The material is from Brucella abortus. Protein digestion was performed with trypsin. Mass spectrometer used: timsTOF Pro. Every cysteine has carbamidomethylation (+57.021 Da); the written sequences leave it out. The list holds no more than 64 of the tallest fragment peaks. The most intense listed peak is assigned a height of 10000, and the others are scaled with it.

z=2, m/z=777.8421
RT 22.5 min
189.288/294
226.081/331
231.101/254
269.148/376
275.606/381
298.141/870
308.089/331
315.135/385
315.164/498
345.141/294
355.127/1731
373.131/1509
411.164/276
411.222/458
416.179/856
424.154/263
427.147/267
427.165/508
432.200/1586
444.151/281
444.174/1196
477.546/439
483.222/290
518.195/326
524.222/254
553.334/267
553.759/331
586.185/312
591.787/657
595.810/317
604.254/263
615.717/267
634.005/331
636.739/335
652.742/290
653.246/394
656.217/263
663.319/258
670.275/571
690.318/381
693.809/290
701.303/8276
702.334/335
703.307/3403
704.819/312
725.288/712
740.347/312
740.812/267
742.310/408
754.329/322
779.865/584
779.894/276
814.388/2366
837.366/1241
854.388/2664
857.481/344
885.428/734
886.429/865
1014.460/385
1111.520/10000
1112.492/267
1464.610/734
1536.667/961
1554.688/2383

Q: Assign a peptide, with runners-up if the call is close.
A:
#1 EENAPEALPGDPCR [90%]

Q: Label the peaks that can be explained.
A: 231.101 a(2) | 298.141 internal APE | 345.141 a(3) | 355.127 b(3)-H2O | 373.131 b(3) | 411.222 internal PEAL | 416.179 a(4) | 427.147 b(4)-NH3 | 432.200 y(3) | 444.174 b(4) | 591.787 y(11)²⁺ | 604.254 y(5) | 653.246 b(6)-NH3 | 670.275 b(6) | 701.303 y(6) | 704.819 y(13)-NH3²⁺ | 814.388 y(7) | 837.366 b(8)-NH3 | 854.388 b(8) | 885.428 y(8) | 1014.460 y(9) | 1111.520 y(10) | 1554.688 parent

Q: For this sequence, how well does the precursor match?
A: Referenced to the computed m/z of 777.8463, the error is -5.4 ppm.

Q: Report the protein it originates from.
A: Molybdopterin molybdenumtransferase (moeA, Q57CZ6), residues 387 to 400.

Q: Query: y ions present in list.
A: y3, y5, y6, y7, y8, y9, y10 and y11.

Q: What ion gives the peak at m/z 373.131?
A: The annotation at m/z 373.131 is b(3), which stands for the first 3 residues (EEN), charge 1+.